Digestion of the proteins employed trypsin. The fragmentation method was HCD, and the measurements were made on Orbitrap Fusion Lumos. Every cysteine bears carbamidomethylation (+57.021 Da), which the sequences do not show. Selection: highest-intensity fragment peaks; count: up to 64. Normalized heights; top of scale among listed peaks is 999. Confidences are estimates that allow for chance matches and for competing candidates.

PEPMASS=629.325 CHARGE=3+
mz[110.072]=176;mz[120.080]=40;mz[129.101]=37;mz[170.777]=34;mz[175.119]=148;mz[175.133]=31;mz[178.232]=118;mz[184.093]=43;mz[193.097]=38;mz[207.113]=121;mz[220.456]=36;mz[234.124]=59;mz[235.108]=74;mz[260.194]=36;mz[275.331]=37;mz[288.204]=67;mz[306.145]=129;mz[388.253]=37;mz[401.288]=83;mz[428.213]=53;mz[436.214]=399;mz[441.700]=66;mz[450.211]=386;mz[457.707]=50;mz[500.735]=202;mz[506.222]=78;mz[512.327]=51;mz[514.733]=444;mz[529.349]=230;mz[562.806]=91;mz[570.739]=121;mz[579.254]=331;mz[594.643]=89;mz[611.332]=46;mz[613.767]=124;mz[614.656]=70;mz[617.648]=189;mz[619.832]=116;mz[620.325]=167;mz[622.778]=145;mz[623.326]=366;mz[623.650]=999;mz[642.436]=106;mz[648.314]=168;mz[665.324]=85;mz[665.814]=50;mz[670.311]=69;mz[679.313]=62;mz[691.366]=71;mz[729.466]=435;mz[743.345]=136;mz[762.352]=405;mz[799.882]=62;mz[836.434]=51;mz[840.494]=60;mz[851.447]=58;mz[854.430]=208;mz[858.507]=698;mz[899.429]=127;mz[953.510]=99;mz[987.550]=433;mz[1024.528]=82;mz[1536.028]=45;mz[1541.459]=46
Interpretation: NFRTENHEESIQILR
P(correct): 99%
PTMs: none
Chemical formula: C80H128N26O27
Calculated mass: 1884.9442 Da
Matched intensity: 71%
Bond coverage: 10 of 14
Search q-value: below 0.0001
Residues whose order the peaks leave open: N1-E5
Labelled peaks: 110.072 -> imm. H, 120.080 -> imm. F, 175.119 -> y1, 234.124 -> a2, 288.204 -> y2, 401.288 -> y3, 441.700 -> b7-NH3^2+, 450.211 -> b7^2+, 506.222 -> b8-NH3^2+, 512.327 -> y4-NH3, 514.733 -> b8^2+, 529.349 -> y4, 562.806 -> y9^2+, 570.739 -> b9-NH3^2+, 579.254 -> b9^2+, 613.767 -> b10-H2O^2+, 619.832 -> y10^2+, 622.778 -> b10^2+, 623.326 -> p-H2O^3+, 623.650 -> p-NH3^3+, 642.436 -> y5, 648.314 -> b5, 670.311 -> b11-H2O^2+, 679.313 -> b11^2+, 729.466 -> y6, 743.345 -> b12^2+, 762.352 -> b6, 799.882 -> b13^2+, 840.494 -> y7-H2O, 858.507 -> y7, 899.429 -> b7, 987.550 -> y8